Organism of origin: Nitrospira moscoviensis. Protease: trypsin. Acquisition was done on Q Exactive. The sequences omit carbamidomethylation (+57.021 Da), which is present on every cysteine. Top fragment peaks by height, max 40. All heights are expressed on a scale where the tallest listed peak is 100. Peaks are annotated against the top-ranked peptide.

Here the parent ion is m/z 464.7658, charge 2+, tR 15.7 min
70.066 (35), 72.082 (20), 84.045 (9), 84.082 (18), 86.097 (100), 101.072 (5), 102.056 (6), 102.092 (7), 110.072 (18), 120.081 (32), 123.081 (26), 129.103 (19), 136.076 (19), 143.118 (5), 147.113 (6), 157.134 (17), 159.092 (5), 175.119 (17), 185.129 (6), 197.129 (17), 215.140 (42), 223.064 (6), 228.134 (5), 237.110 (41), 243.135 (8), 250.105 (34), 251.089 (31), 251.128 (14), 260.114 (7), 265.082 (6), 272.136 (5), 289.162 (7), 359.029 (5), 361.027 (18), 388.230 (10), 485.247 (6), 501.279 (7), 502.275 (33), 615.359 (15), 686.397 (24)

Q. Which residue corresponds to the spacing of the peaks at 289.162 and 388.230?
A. The residue matching the gap of 99.068 is valine (V), residue mass 99.068.

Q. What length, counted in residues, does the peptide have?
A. Number of residues: 8.

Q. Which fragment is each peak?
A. y1 at 175.119 | y2 at 289.162 | y3 at 388.230 | y4 at 502.275 | y5 at 615.359 | y6 at 686.397 | b2 at 243.135 | y2-NH3 at 272.136 | y4-NH3 at 485.247 | a1 at 102.056 | a2 at 215.140 | LA-CO internal at 157.134 | LA internal at 185.129 | LN internal at 228.134 | V immonium at 72.082 | E-H2O immonium at 84.045 | L/I immonium at 86.097

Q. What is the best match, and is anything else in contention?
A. ELALNVNR [almost certain, 99%]

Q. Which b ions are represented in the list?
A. b2.